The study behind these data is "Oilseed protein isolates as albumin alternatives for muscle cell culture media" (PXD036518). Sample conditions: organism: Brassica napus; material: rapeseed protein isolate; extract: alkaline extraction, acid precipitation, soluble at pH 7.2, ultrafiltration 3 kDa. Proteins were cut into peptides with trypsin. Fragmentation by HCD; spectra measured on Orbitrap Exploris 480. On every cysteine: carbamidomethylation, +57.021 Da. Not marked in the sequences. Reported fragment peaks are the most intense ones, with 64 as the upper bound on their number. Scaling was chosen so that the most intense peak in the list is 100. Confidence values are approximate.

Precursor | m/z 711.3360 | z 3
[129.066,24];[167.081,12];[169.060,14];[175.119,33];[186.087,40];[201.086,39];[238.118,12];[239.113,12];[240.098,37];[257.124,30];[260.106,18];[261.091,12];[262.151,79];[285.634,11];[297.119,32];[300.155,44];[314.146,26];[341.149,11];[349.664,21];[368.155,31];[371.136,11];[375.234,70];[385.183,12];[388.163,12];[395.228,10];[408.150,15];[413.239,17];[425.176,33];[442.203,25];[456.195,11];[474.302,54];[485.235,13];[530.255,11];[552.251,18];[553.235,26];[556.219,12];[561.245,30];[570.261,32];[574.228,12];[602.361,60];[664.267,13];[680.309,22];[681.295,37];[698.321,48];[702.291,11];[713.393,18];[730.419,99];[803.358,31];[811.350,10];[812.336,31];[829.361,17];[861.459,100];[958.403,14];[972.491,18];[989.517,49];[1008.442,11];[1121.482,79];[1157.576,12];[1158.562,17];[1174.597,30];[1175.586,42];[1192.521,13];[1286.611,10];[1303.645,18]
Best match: QQQGQQMQ(deam)GQQMQQVISR
Assignment confidence: weak, 55%
Close rivals: QQQGQQMQGQ(deam)QMQQVISR - weak, 40%
These differ only in where the modification sits.
Neutral mass: 2130.986 Da
Fragment ions, assuming the first:
- y1 +R, 175.119
- y2 +S, 262.151
- y3 +I, 375.234
- y4 +V, 474.302
- y5 +Q, 602.361
- y6 +Q, 730.419
- y7 +M, 861.459
- y8 +Q, 989.517
- y10 +GQ, 1174.597
- y11 +Q(deam), 1303.645
- b2 +QQ, 257.124
- b3 +Q, 385.183
- b4 +G, 442.203
- b5 +Q, 570.261
- b6 +Q, 698.321
- b7 +M, 829.361
- b8 +Q(deam), 958.403
- y6-NH3, 713.393
- y8-NH3, 972.491
- y10-NH3, 1157.576
- y11-NH3, 1286.611
- b2-H2O, 239.113
- b2-NH3, 240.098
- b3-NH3, 368.155
- b4-NH3, 425.176
- b5-H2O, 552.251
- b5-NH3, 553.235
- b6-H2O, 680.309
- b6-NH3, 681.295
- b7-H2O, 811.350
- b7-NH3, 812.336
- QG internal, 186.087
- QM internal, 260.106
- MQ(deam) internal, 261.091
- QQG internal, 314.146
- QQM internal, 388.163